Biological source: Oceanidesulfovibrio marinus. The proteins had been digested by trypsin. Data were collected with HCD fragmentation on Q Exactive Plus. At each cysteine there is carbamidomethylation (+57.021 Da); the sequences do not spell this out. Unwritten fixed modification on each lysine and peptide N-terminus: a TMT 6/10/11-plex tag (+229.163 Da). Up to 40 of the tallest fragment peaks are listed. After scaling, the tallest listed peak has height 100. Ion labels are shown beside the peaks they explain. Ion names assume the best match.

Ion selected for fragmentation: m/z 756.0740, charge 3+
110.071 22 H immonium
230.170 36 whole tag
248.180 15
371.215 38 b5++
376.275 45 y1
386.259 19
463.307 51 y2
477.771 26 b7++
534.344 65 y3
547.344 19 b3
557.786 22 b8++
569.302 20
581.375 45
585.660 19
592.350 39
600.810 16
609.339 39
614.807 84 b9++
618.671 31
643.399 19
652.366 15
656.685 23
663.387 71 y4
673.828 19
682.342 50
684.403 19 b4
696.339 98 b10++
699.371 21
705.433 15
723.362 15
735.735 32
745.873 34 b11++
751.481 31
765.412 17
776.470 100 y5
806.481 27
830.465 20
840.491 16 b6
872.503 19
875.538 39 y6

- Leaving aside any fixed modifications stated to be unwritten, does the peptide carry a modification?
  No, there is none to report.

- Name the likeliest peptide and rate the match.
  GLFHGVNCNYVLEASK (99%)

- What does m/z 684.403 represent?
  The peak at m/z 684.403 comes from b4, that is, the first 4 residues (GLFH), charge 1+.

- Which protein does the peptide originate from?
  Pyridine nucleotide-disulfide oxidoreductase (E8L03_03750, A0ABX6NCM5), residues 460 to 475.

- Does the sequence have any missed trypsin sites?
  None.